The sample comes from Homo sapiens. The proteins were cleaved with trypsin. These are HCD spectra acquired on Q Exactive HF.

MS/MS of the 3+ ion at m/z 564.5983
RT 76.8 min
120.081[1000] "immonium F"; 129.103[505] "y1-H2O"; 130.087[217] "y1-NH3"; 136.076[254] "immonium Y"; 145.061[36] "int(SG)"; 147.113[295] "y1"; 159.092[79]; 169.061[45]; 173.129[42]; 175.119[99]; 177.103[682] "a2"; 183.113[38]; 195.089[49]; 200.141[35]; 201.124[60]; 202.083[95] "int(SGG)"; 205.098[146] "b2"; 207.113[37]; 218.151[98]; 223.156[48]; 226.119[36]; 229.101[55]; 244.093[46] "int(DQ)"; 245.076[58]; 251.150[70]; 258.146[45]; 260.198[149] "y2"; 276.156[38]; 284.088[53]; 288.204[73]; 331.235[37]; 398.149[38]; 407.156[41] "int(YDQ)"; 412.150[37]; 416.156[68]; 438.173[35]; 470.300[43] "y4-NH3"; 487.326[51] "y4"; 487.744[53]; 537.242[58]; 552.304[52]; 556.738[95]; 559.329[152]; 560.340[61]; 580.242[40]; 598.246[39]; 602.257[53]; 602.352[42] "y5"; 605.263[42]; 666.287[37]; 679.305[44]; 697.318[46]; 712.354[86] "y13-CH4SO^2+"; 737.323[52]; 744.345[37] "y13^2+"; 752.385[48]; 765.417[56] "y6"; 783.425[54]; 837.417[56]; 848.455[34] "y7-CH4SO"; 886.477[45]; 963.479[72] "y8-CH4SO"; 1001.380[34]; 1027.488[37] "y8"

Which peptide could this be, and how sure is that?
GFSGGMKDM(ox)YDQVLK
Estimated confidence: 90%
Also possible: GFSGGM(ox)KDMYDQVLK 10%
Another precursor seems to contribute: GHENVEAAQAEYIEK [z=3] - b2 195.089 | y2 276.156 | b4 438.173 | b5 537.242 | y4 552.304 | b6 666.287 | b7 737.323 | y6 752.385